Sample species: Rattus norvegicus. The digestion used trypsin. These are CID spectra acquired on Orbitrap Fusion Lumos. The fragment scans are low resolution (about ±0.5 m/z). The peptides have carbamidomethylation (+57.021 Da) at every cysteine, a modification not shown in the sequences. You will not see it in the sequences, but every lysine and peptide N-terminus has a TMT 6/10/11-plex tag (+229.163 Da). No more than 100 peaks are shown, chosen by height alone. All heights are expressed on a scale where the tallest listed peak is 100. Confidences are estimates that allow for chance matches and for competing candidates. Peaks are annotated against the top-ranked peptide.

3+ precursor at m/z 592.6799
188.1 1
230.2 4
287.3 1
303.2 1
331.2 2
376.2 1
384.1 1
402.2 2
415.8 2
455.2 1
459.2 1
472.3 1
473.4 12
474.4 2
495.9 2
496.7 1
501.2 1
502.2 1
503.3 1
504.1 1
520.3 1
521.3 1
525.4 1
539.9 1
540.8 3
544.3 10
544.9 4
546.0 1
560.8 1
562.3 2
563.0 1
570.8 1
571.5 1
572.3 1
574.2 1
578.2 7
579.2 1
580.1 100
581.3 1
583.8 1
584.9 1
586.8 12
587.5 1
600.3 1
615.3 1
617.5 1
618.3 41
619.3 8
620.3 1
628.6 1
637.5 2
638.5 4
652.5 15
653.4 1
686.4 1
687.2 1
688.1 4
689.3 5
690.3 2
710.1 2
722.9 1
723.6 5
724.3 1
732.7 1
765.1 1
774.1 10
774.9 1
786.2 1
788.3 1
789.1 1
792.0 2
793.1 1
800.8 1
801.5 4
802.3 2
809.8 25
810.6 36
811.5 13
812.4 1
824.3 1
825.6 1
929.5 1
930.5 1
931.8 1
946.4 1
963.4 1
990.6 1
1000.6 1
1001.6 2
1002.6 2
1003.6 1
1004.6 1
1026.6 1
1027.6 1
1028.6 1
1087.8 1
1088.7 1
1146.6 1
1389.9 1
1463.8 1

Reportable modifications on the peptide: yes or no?
No reportable modification.

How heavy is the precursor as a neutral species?
Multiplying (m/z − 1.00728) by 3 gives a neutral mass of 1775.018 Da.

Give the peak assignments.
473.4 y2; 495.9 y4++; 544.3 y5++; 580.1 y6++; 637.5 y7++; 688.1 y8++; 723.6 y9++; 618.3 b4; 689.3 b5; 652.5 b8++; 586.8 p-H2O+++; 474.4 y2 M+1; 619.3 b4 M+1; 690.3 b5 M+1

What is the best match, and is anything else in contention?
TATDAPCKPK
Probability correct: 99%

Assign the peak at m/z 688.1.
The peak at m/z 688.1 comes from y8++, that is, the last 8 residues (TDAPCKPK), charge 2+.

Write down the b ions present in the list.
b4, b5 and b8.